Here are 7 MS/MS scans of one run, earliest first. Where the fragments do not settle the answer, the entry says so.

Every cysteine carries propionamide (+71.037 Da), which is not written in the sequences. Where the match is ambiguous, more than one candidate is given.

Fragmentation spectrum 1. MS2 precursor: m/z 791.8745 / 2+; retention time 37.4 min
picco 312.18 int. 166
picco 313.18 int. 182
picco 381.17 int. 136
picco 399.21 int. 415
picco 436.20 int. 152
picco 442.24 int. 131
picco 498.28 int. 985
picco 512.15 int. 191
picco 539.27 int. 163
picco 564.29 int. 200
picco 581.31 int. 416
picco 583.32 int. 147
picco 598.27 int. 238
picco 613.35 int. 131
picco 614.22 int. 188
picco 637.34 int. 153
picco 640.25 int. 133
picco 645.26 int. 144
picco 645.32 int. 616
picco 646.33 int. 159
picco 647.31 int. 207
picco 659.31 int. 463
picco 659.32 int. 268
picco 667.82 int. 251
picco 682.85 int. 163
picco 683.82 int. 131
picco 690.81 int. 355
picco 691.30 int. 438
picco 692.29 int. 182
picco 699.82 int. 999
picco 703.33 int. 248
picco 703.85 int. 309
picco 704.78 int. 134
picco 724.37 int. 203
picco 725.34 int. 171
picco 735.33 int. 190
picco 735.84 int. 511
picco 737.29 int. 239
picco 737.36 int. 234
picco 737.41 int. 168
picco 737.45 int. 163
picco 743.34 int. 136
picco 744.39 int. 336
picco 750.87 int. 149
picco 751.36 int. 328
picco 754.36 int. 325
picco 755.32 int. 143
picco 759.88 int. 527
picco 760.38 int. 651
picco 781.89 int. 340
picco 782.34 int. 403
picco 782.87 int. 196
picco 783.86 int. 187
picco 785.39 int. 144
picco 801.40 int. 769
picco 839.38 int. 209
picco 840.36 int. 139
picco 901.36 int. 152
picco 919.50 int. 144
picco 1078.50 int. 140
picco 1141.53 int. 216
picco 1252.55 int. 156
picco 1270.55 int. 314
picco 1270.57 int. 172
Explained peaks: 699.82 (y12++) | 498.28 (y4) | 801.40 (y7) | 760.38 (precursor-CH4SO++ isotope) | 645.32 (y5) | 759.88 (precursor-CH4SO++) | 691.30 (y12-NH3++) | 581.31 (y5-CH4SO) | 399.21 (y3) | 782.34 (b7) | 690.81 (y12-H2O++) | 744.39 (y6) | 667.82 (y12-CH4SO++) | 703.33 (y13-CH4SO++) | 1141.53 (y10) | 839.38 (b8) | 782.87 (precursor-H2O++) | 735.33 (y13++) | 313.18 (b3) | 1270.57 (y11) | 737.41 (y7-CH4SO) | 312.18 (y2) | 1252.55 (y11-H2O) | 442.24 (b4)
Peptide: LAQEN[Ammonia-loss]GWGVM[Oxidation]VSHR 70%

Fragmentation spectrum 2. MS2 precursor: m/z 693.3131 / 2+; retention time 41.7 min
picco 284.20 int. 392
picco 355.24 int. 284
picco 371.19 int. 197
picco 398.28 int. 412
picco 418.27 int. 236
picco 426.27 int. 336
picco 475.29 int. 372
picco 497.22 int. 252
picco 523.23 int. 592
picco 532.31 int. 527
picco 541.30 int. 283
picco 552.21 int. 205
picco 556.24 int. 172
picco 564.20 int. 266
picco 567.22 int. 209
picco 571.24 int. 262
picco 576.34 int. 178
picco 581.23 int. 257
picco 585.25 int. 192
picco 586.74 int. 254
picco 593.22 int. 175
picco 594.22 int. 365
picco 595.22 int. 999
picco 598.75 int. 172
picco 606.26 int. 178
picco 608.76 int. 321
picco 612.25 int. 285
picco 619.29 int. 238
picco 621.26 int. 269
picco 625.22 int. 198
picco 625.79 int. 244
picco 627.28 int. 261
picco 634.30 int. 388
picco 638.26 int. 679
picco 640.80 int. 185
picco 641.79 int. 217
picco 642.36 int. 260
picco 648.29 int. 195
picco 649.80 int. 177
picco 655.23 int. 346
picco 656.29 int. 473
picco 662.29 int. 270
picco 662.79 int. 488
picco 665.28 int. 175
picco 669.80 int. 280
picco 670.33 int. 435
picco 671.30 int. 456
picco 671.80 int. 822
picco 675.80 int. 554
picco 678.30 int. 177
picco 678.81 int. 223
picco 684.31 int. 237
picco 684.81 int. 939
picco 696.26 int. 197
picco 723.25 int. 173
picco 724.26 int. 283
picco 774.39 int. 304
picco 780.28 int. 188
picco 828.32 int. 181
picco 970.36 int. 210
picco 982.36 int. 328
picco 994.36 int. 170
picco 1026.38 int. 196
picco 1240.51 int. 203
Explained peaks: 684.81 (precursor-NH3++) | 656.29 (y13-NH3++) | 398.28 (a5) | 284.20 (b3) | 475.29 (y5) | 594.22 (b6) | 426.27 (b5) | 774.39 (y8-H2O) | 355.24 (b4) | 684.31 (precursor-H2O++) | 418.27 (y4) | 576.34 (y6) | 723.25 (b7)
Peptide: GILAADESTGSIAK with an iron(III) ion in place of three protons (+52.911 Da) (unlocalised) 90%
Protein match: Fructose-bisphosphate aldolase A (ALDOA, P04075)

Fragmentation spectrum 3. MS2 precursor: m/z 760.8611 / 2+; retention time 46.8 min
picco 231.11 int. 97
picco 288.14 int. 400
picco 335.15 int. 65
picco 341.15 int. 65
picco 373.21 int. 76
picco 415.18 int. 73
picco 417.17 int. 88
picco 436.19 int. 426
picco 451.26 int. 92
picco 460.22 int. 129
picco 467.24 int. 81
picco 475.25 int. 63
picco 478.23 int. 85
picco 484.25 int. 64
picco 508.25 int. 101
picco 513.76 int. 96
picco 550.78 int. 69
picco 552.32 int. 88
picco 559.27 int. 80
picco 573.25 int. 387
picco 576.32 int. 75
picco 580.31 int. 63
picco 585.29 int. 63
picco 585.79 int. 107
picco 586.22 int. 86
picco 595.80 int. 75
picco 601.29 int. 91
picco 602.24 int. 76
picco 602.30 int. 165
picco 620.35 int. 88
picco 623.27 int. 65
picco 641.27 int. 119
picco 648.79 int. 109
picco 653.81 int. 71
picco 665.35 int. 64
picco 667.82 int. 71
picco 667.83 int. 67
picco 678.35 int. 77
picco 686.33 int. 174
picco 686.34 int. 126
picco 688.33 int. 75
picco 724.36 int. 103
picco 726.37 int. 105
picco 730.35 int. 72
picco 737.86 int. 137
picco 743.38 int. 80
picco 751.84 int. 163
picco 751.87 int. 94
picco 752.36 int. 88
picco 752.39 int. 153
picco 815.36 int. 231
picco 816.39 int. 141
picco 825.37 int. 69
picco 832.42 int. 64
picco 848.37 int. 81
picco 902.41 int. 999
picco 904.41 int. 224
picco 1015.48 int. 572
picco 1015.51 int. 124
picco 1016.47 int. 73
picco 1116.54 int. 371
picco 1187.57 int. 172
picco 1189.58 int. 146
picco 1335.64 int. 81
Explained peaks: 902.41 (y7) | 1015.48 (y8) | 436.19 (y3) | 573.25 (y4) | 1116.54 (y9) | 815.36 (y6) | 686.33 (y5) | 1187.57 (y10) | 751.84 (precursor-H2O++) | 508.25 (y8++) | 601.29 (b6-H2O) | 688.33 (b7-H2O) | 667.82 (y11++) | 585.29 (y10-H2O++)
Peptide: [Formyl]-GTFATLSELHCDK 50%; else GT[Formyl]FATLSELHCDK 35%

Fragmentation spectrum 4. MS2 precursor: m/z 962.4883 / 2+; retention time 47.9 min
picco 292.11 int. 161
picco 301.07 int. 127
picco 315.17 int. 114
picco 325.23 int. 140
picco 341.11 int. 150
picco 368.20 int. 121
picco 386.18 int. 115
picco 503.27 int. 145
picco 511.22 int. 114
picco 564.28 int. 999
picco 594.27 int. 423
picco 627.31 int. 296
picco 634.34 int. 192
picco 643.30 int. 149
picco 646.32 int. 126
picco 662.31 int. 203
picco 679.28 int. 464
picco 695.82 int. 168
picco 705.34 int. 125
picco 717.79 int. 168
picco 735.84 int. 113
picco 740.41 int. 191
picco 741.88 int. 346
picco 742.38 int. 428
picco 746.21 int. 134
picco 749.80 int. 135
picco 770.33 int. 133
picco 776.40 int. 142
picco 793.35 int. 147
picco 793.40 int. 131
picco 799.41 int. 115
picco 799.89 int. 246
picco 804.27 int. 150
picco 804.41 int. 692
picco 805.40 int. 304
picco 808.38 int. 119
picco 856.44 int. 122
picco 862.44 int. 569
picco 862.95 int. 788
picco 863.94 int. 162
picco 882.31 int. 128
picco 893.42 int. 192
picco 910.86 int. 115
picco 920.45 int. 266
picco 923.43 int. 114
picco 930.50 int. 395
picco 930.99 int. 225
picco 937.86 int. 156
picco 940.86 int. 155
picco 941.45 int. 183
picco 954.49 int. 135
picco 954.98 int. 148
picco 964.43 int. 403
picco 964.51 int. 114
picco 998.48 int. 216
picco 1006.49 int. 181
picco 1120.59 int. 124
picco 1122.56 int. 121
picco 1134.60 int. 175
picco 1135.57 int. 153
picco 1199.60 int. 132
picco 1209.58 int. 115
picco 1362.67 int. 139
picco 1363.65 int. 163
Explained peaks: 804.41 (y8) | 742.38 (y16++ isotope) | 594.27 (y6) | 741.88 (y16++) | 627.31 (b7) | 998.48 (y10) | 740.41 (y8-CH4SO) | 941.45 (y9) | 1134.60 (y12-CH4SO) | 1199.60 (b13-H2O) | 1120.59 (b12)
Peptide: VNIN[Deamidated]GGAVSLGHPIGM[Oxidation]SGAR 50%; else VN[Deamidated]INGGAVSLGHPIGM[Oxidation]SGAR 10%

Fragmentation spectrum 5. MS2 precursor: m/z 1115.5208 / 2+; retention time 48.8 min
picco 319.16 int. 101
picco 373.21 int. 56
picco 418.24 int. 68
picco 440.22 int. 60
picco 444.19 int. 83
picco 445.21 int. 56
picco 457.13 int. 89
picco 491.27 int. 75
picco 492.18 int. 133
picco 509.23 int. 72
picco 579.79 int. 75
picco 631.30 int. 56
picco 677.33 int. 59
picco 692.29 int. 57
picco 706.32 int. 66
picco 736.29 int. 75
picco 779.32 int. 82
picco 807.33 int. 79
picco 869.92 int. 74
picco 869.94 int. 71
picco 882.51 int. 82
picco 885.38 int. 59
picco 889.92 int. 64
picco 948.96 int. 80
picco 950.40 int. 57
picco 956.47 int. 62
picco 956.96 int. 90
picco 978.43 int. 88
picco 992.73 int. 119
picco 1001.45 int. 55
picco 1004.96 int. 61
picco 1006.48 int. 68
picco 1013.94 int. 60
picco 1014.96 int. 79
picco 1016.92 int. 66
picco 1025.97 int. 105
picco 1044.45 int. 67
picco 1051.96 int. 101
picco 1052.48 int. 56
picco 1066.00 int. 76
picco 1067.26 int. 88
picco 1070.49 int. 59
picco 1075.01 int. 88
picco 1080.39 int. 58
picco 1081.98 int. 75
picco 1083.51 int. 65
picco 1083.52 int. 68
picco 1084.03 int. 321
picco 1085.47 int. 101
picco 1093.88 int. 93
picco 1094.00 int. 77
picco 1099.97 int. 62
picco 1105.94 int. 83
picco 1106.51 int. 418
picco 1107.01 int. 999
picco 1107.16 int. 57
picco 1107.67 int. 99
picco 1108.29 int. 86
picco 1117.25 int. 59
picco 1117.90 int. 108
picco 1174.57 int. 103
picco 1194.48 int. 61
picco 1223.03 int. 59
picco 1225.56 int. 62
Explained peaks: nothing assigned
Peptide: no peptide assigned

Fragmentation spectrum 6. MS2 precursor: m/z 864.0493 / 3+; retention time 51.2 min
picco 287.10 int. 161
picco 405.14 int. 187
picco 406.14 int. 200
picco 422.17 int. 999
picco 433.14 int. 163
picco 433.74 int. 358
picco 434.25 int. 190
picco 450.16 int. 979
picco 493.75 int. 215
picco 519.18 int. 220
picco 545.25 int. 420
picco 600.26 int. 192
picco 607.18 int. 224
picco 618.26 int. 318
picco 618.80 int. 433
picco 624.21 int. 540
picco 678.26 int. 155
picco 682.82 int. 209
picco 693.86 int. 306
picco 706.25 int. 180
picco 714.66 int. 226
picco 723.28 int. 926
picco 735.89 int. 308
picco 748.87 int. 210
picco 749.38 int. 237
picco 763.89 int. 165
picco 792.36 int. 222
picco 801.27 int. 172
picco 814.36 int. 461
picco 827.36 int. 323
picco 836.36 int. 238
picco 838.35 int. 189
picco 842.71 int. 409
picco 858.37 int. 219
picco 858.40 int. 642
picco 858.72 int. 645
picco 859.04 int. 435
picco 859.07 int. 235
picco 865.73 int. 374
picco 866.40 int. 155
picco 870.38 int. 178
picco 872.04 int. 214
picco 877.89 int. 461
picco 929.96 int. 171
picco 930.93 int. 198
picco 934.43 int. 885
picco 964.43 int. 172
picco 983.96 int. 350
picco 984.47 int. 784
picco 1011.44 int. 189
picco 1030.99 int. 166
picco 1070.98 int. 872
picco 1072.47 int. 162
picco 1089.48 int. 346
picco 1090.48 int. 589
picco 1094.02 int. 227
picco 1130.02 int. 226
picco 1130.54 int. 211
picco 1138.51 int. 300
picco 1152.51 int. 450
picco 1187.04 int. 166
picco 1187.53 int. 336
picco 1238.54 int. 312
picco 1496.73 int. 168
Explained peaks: 422.17 (a4) | 450.16 (b4) | 723.28 (b6) | 934.43 (y15++) | 1070.98 (y17++) | 984.47 (y16++ isotope) | 858.40 (y7) | 624.21 (b5) | 877.89 (y14++) | 1152.51 (y18++) | 618.80 (y10++) | 842.71 (precursor-CH4SO+++) | 983.96 (y16++) | 836.36 (b7) | 607.18 (b5-NH3) | 858.37 (precursor-NH3+++) | 493.75 (y8++) | 682.82 (y11++) | 706.25 (b6-NH3) | 964.43 (b8) | 433.14 (b4-NH3)
Peptide: N[Deamidated]GNYCVLQM[Oxidation]DQSYKPDENEVR 90%; else NGN[Deamidated]YCVLQM[Oxidation]DQSYKPDENEVR 10%
Calculated mass: 2589.1112 Da; Precursor mass error: +5.7 ppm; Bond coverage: 10 of 20; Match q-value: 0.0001; Protein match: Bifunctional purine biosynthesis protein ATIC (ATIC, P31939); Residues whose order the peaks leave open: N1-N3, M9-D10, S12-Y13, P15-R21

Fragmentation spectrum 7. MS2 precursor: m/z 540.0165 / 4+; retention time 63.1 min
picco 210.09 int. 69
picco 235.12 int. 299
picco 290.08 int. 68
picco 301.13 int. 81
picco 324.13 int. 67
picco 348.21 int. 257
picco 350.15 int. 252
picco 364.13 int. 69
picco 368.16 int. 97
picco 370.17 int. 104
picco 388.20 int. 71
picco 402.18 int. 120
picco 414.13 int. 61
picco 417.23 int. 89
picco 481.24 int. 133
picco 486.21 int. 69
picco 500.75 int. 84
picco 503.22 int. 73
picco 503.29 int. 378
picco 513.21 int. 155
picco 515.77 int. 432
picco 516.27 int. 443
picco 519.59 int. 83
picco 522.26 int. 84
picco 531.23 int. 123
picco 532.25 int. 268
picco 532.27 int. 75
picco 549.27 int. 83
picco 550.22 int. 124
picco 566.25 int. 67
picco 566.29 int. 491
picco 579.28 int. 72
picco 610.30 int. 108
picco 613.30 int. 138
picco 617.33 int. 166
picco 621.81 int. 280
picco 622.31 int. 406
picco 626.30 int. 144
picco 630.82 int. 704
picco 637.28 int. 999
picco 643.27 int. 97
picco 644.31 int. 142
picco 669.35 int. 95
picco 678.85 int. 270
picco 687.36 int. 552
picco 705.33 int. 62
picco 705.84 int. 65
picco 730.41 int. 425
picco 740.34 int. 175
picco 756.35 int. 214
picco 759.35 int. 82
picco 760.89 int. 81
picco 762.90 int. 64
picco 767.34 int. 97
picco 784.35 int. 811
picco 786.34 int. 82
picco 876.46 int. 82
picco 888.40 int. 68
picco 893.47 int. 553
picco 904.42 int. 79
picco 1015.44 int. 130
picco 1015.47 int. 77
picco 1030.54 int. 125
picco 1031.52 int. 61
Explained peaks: 637.28 (b5) | 784.35 (b6) | 630.82 (y10++) | 893.47 (y7) | 687.36 (y11++) | 566.29 (y9++) | 516.27 (y8++ isotope) | 515.77 (y8++) | 730.41 (y6) | 622.31 (y10-NH3++) | 503.29 (y4) | 235.12 (b2) | 621.81 (y10-H2O++) | 678.85 (y11-NH3++) | 348.21 (b3) | 350.15 (ETH-H2O internal) | 756.35 (a6) | 617.33 (y5) | 481.24 (IETH internal) | 1030.54 (y8) | 402.18 (THY internal) | 368.16 (ETH internal) | 522.26 (b4) | 876.46 (y7-NH3) | 760.89 (y12++) | 301.13 (HY internal) | 290.08 (CD internal) | 705.33 (b11-H2O++)
Peptide: PHLCDFIETHYLNEQVK 99%
Calculated mass: 2156.0361 Da; Precursor mass error: +0.4 ppm; Bond coverage: 12 of 16; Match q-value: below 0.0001; Protein match: Ferritin heavy chain (FTH1, P02794); Peptide ends: one end was not made by the enzyme; Residues whose order the peaks leave open: P1-H2, E14-K17

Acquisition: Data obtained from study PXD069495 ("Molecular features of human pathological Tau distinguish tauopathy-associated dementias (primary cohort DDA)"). Source species: Homo sapiens. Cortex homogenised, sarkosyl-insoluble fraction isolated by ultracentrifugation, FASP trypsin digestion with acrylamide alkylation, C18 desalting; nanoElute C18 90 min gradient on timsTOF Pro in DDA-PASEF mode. Experimental condition: material: cerebral cortex; clinical group: chronic traumatic encephalopathy; extract: sarkosyl-insoluble fraction. Proteins were digested with trypsin. Which instrument? timsTOF Pro.